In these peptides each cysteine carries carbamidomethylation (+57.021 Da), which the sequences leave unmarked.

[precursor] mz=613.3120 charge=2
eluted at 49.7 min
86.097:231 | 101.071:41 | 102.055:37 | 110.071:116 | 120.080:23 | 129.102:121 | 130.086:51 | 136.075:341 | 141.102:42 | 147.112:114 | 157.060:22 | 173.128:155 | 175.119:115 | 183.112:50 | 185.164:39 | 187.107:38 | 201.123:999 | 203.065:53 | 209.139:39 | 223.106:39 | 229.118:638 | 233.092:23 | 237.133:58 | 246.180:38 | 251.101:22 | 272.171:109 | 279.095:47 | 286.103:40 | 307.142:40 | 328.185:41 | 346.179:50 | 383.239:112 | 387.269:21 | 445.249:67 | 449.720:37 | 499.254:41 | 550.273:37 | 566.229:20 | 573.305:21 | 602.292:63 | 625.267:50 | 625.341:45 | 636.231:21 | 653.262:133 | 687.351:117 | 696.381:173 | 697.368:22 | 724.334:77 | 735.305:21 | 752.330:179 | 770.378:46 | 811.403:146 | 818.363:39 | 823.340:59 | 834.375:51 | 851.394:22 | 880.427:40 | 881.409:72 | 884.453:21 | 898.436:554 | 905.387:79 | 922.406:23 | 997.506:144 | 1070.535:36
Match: DLVSDANQHVK
Estimated confidence: confident, 99%
Calculated monoisotopic mass: 1224.6099 Da
Explained peaks: y1 147.112, y2 246.180, y3 383.239, y5 625.341, y6 696.381, y7 811.403, y8 898.436, y8^2 449.720, y9 997.506, y9^2 499.254, b2 229.118, b3 328.185, y1-H2O 129.102, y1-NH3 130.086, y8-H2O 880.427, y8-NH3 881.409, a2 201.123, internal-VS 187.107, internal-SD 203.065, internal-HV-CO 209.139, internal-HV 237.133, imm L/I 86.097, imm Q 101.071, imm H 110.071

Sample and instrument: The sample comes from Mytilus edulis. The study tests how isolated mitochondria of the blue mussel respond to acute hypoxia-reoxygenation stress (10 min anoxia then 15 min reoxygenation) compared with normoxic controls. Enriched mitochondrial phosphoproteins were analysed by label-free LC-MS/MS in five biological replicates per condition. Sample conditions: material: digestive gland mitochondria; extract: phosphoprotein enrichment; treatment: normoxic control. Digestion was done with trypsin. Instrument used: Q Exactive.